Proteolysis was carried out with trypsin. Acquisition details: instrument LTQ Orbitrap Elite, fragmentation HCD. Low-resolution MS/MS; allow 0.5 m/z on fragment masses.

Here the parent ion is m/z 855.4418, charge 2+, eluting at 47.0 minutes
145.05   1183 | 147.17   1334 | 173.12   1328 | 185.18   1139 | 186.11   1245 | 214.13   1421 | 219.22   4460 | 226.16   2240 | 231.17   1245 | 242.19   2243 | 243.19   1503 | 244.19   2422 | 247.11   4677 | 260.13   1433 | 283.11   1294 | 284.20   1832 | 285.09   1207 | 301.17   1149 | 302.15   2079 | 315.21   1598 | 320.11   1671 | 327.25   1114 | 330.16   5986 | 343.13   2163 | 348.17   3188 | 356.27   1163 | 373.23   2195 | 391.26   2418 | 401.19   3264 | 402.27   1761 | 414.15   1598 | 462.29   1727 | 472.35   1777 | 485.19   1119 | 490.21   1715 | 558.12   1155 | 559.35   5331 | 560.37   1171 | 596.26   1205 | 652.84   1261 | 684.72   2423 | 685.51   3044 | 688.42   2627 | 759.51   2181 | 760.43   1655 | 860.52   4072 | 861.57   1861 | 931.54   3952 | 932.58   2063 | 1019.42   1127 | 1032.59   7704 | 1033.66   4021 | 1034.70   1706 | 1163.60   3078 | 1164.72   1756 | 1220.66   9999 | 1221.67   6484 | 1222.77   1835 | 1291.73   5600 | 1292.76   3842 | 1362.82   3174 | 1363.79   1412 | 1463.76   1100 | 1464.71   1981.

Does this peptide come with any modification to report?
Nope.

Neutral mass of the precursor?
That works out to 1708.869 Da: (m/z − 1.00728) × 2.

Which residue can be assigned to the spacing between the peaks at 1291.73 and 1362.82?
The gap equals 71.09 and corresponds to alanine (A), which has a residue mass of 71.04.

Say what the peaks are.
147.17 -> y1 +K; 260.13 -> y2 +L; 373.23 -> y3 +I; 559.35 -> y5 +GE; 688.42 -> y6 +E; 759.51 -> y7 +A; 860.52 -> y8 +T; 931.54 -> y9 +A; 1032.59 -> y10 +T; 1163.60 -> y11 +M; 1220.66 -> y12 +G; 1291.73 -> y13 +A; 1362.82 -> y14 +A; 1463.76 -> y15 +T; 247.11 -> b2 +VF; 348.17 -> b3 +T; 490.21 -> b5 +AA; 242.19 -> y2-H2O; 356.27 -> y3-NH3; 330.16 -> b3-H2O; 401.19 -> b4-H2O; 472.35 -> b5-H2O; 219.22 -> a2; 320.11 -> a3; 391.26 -> a4; 462.29 -> a5; 560.37 -> y5+i; 861.57 -> y8+i; 932.58 -> y9+i; 1033.66 -> y10+i; 1164.72 -> y11+i; 1221.67 -> y12+i; 1292.76 -> y13+i; 1363.79 -> y14+i

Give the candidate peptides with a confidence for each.
VFTAAGMTATAEGEILK (very high)

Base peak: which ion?
It is y12 at m/z 1220.66: the last 12 residues (GMTATAEGEILK), charge 1+.

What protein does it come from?
Uncharacterized protein (DVU_0133, Q72FT0, Nitratidesulfovibrio vulgaris), residues 92 to 108.

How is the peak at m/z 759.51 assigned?
The signal at m/z 759.51 is annotated y7: the last 7 residues (AEGEILK), charge 1+.